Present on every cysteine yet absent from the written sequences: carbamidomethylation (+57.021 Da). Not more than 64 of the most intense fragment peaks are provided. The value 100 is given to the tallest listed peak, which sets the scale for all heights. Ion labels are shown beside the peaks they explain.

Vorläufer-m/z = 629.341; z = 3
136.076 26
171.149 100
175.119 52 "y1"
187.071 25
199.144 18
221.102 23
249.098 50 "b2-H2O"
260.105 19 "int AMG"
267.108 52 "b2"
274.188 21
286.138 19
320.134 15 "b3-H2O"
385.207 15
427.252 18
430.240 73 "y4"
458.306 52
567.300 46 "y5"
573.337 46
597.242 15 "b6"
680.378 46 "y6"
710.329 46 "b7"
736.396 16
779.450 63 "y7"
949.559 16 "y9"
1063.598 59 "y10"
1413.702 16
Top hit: EHAMGAIINGIVLHGPTR (moderate); EHAMGAILNGIVLHGPTR (very weak)
These differ only by I and L, which have the same mass.

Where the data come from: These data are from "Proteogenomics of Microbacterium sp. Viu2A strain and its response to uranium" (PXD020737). The sample comes from Microbacterium sp. The digesting enzyme was trypsin. The mass spectrometer used for acquisition was Q Exactive HF.